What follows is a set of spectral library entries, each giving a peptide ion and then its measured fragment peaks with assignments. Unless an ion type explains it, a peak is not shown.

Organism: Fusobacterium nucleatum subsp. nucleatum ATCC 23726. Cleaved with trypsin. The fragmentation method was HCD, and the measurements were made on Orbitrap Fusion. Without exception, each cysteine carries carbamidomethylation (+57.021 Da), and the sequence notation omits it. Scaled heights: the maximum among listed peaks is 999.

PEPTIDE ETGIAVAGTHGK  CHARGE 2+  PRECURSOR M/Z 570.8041
110.071,323[Imm-H] 129.102,107[y1-H2O] 130.086,175[y1-NH3] 143.118,335[internal GI-CO] 171.113,115[internal GI] 203.103,220[a2] 204.135,113[y2] 213.087,165[b2-H2O]
231.098,99[b2] 270.109,242[b3-H2O] 288.120,266[b3] 341.194,401[y3] 367.173,101[internal AGTH] 383.194,292[b4-H2O] 454.231,165[b5-H2O] 499.264,307[y5]
669.370,545[y7] 722.397,86[y8-H2O] 740.407,999[y8] 910.513,239[y10]
Estimated confidence: very strong, 99%

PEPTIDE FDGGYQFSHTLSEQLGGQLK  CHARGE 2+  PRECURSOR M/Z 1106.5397
186.087,329[internal GQ] 201.123,324[internal LS] 215.139,337[internal TL] 228.134,926[internal LGG] 235.108,349[a2] 243.109,371[internal GGQ] 260.197,999[y2] 263.103,295[b2]
278.114,289[internal GGY] 356.193,353[internal QLGG] 377.145,303[b4] 445.277,340[y4] 502.298,836[y5] 615.382,471[y6] 743.441,329[y7] 872.482,306[y8]
959.515,779[y9] 1072.597,604[y10] 1173.645,672[y11] 1235.552,318[b11-H2O] 1310.704,582[y12] 1397.735,577[y13] 1544.808,409[y14]
Estimated confidence: very strong, 99%

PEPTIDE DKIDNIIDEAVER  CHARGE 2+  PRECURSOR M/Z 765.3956
175.119,406[y1] 226.119,761[b2-H2O] 244.130,360[b2] 339.204,493[b3-H2O] 357.214,267[b3] 472.242,223[b4] 474.268,252[y4] 603.312,575[y5]
718.340,504[y6] 831.424,999[y7] 1058.550,514[y9] 1173.577,957[y10] 1286.661,466[y11]
Estimated confidence: very strong, 99%

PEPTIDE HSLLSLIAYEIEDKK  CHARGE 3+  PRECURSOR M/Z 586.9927
147.113,266[y1] 173.129,239[internal SL-CO] 199.181,219[internal LL-CO] 201.124,209[internal SL] 207.113,370[internal AY-CO] 225.099,296[b2] 227.176,152[internal LL] 235.108,199[internal AY]
244.130,212[internal DK] 275.208,577[y2] 293.114,347[internal YE] 338.183,241[b3] 364.151,230[internal AYE] 390.236,264[y3] 451.267,275[b4] 519.279,223[y4]
520.288,847[b5-H2O] 538.300,508[b5] 623.389,251[a6] 632.362,406[y5] 633.372,999[b6-H2O] 651.384,981[b6] 761.405,454[y6] 764.468,276[b7]
835.505,236[b8] 924.468,446[y7] 995.506,661[y8]
Estimated confidence: very strong, 99%